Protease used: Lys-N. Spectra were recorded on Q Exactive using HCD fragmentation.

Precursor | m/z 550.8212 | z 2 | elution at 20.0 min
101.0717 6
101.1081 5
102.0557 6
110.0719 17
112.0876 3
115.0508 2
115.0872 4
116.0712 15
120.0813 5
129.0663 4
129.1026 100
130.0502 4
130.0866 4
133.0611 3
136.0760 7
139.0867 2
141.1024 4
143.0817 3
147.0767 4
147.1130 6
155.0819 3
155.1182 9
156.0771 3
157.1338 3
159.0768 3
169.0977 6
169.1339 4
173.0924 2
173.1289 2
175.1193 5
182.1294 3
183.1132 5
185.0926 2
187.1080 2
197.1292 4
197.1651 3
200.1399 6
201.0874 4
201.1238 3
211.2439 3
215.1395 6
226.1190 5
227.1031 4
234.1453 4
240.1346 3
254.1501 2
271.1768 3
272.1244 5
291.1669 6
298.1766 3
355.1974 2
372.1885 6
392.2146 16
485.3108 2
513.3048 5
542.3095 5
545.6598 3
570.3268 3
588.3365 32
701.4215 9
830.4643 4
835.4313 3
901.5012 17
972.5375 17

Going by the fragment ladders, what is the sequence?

The neutral mass of the precursor (m/z 550.8212, 2+) is 1099.628 Da.

y series | from C-terminus | start H2O + H+ (19.018):
y1 147.1130: +128.0952 = K
y2 234.1453: +87.0323 = S
y3 291.1669: +57.0216 = G
y4 392.2146: +101.0477 = T
y6 588.3365: +196.1219 = a gap that fits P + V (order open)
y7 701.4215: +113.0850 = L/I
y8 830.4643: +129.0428 = E
y9 901.5012: +71.0369 = A
y10 972.5375: +71.0363 = A
Delta mass, final y ion to intact peptide (MH+): 128.10 = K

Series: b; read from: N-terminus; start: a proton (1.007):
b2 200.1399: +199.1326 = a gap that fits A + K (order open)
b3 271.1768: +71.0369 = A
b5 513.3048: +242.1280 = a gap that fits E + L/I, or K + N (order open)

From these steps alone: KAAEL{196.1219}TGSK. Leu and Ile weigh the same, so both are written L.

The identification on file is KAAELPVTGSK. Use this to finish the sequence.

The gap of 196.1219 is PV, calculated 196.121.
Total: 1099.624 Da calculated, 1099.628 Da from the precursor.

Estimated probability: 99%
Annotation: 101.1081 a1, 102.0557 Imm-E, 129.1026 y1-H2O, 130.0866 y1-NH3, 147.1130 y1, 182.1294 b2-H2O, 183.1132 b2-NH3, 200.1399 b2, 234.1453 y2, 254.1501 b3-NH3, 271.1768 b3, 272.1244 int AAE, 291.1669 y3, 298.1766 int PVT, 355.1974 int PVTG, 392.2146 y4, 485.3108 a5, 513.3048 b5, 542.3095 prec-NH3(2+), 570.3268 y6-H2O, 588.3365 y6, 701.4215 y7, 830.4643 y8, 901.5012 y9, 972.5375 y10